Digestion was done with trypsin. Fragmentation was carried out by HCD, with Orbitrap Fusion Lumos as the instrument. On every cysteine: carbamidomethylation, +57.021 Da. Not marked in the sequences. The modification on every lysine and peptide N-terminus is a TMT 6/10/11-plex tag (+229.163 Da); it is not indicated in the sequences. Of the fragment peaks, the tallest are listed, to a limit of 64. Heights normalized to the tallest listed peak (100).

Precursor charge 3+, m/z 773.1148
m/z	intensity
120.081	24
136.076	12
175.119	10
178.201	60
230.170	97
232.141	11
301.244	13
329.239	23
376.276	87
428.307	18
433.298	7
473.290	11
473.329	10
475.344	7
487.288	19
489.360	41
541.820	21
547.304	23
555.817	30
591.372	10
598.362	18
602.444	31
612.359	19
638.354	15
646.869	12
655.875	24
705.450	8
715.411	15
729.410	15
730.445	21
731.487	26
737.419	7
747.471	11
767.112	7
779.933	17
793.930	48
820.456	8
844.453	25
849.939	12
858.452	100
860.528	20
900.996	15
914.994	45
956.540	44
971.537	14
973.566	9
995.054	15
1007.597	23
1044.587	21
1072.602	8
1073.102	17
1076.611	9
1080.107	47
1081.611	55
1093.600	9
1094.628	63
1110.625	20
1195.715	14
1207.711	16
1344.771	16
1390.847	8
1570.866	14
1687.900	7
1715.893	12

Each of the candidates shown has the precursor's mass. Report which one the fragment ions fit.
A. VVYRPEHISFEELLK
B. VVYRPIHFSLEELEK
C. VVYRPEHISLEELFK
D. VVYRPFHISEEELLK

A; VVYRPEHISFEELLK. In terms of matched b and y ions, the counts are 28 for A, 10 for B, 19 for C and 19 for D.

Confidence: firm, 99%
Marked peaks:
376.276: y1
489.360: y2
602.444: y3
731.487: y4
860.528: y5
1007.597: y6
1094.628: y7
1207.711: y8
1344.771: y9
737.419: y10^2
1570.866: y11
995.054: y14^2
329.239: b1
428.307: b2
591.372: b3
747.471: b4
973.566: b6
487.288: b6^2
1110.625: b7
555.817: b7^2
612.359: b8^2
655.875: b9^2
729.410: b10^2
793.930: b11^2
1715.893: b12
858.452: b12^2
914.994: b13^2
971.537: b14^2
1076.611: y7-H2O
730.445: b4-NH3
956.540: b6-NH3
1093.600: b7-NH3
547.304: b7-NH3^2
646.869: b9-H2O^2
849.939: b12-NH3^2
301.244: a1
1687.900: a12
767.112: prec-H2O^3
120.081: imm F
136.076: imm Y
230.170: whole tag